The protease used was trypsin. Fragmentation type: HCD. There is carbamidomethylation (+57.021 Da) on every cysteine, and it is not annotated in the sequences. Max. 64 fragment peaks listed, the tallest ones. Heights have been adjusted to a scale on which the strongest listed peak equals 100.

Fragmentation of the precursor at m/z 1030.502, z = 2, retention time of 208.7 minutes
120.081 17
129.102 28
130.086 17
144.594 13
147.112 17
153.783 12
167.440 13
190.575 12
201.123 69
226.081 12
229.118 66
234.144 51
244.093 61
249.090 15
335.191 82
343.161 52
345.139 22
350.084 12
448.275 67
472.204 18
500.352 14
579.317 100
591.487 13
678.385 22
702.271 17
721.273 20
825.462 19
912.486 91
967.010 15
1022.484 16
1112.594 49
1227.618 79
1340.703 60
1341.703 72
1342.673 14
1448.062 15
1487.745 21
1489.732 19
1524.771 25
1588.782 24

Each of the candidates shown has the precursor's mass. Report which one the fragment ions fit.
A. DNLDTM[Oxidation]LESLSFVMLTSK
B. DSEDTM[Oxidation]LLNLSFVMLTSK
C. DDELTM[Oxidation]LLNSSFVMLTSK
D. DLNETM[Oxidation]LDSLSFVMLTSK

Option: D; peptide: DLNETM[Oxidation]LDSLSFVMLTSK.

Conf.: 99%
Fragment matches:
120.081,imm(F)
129.102,y1-H2O
130.086,y1-NH3
147.112,y1
201.123,a2
226.081,int(NE-H2O)
229.118,b2
234.144,y2
244.093,int(NE)
249.090,int(TM[Oxidation])
335.191,y3
343.161,b3
345.139,int(NET)
448.275,y4
472.204,b4
579.317,y5
678.385,y6
702.271,b6-H2O
825.462,y7
912.486,y8
1112.594,y10
1227.618,y11
1340.703,y12
1341.703,y12+i
1487.745,y13
1588.782,y14